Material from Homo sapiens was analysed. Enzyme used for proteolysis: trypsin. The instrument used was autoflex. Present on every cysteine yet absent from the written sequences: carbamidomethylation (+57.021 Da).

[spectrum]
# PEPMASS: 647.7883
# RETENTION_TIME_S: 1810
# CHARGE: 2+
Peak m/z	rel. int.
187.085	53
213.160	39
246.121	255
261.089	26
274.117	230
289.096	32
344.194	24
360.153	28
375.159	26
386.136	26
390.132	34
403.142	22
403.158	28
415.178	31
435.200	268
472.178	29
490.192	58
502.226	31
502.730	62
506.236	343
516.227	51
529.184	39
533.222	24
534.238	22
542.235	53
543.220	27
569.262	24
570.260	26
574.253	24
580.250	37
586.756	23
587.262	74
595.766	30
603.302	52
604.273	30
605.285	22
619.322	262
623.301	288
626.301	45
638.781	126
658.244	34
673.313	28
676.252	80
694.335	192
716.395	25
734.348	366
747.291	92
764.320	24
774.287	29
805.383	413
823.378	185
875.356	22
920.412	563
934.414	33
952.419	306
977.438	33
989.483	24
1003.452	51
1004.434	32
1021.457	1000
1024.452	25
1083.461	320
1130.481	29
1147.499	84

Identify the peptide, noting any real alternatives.
SWTDADLACQK
Conf.: 99%

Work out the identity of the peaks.
a2 at 246.12, b2 at 274.12, CQ internal at 289.10, b3 at 375.16, TDAD internal at 403.14, WTD internal at 403.16, DADL internal at 415.18, y3 at 435.20, b4-H2O at 472.18, b4 at 490.19, y9-H2O^2 at 502.23, y4 at 506.24, b5-H2O at 543.22, y10-NH3^2 at 595.77, y10^2 at 604.27, y5 at 619.32, parent-H2O^2 at 638.78, b6-H2O at 658.24, b6 at 676.25, y6 at 734.35, y7 at 805.38, y8 at 920.41, y9-H2O at 1003.45, y9-NH3 at 1004.43, y9 at 1021.46

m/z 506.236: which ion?
The peak at m/z 506.236 belongs to y4, i.e. the last 4 residues (ACQK), charge 1+.

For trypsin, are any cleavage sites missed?
No missed cleavages.

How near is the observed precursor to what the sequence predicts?
A theoretical m/z of 647.7903 puts the error at -3.0 ppm.